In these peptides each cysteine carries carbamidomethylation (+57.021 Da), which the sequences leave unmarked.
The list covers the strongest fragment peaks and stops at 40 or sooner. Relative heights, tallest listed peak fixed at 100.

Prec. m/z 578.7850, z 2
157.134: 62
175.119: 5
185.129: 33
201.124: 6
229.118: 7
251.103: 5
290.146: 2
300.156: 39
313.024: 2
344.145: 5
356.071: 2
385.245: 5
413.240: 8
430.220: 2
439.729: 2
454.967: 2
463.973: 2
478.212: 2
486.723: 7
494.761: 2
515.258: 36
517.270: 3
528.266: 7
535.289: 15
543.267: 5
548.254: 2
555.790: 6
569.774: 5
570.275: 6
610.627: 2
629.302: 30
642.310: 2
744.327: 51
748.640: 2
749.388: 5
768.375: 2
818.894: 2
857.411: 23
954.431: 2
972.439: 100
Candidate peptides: {"AIDLDNPQDR": 0.99}
Modified residues: none | Calculated monoisotopic mass: 1155.5520 Da | Precursor error: +3.0 ppm | Share of listed intensity explained: 89% | Backbone bonds with an ion: 8 of 9 | Protein: Signal transducer and activator of transcription 5A (STAT5A, P42229) | Residues: 45-54
Assignments:
157.134: 62 = a2
175.119: 5 = y1
185.129: 33 = b2
201.124: 6 = int(ID-CO)
229.118: 7 = int(ID)
251.103: 5 = unassigned
290.146: 2 = y2
300.156: 39 = b3
313.024: 2 = unassigned
344.145: 5 = int(DLD)
356.071: 2 = unassigned
385.245: 5 = a4
413.240: 8 = b4
430.220: 2 = unassigned
439.729: 2 = unassigned
454.967: 2 = unassigned
463.973: 2 = unassigned
478.212: 2 = y8-NH3^2
486.723: 7 = y8^2
494.761: 2 = unassigned
515.258: 36 = y4
517.270: 3 = unassigned
528.266: 7 = b5
535.289: 15 = unassigned
543.267: 5 = y9^2
548.254: 2 = unassigned
555.790: 6 = unassigned
569.774: 5 = prec-H2O^2
570.275: 6 = prec-NH3^2
610.627: 2 = unassigned
629.302: 30 = y5
642.310: 2 = b6
744.327: 51 = y6
748.640: 2 = unassigned
749.388: 5 = unassigned
768.375: 2 = unassigned
818.894: 2 = unassigned
857.411: 23 = y7
954.431: 2 = y8-H2O
972.439: 100 = y8

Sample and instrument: This sample is of Homo sapiens origin. Dissociation method: HCD.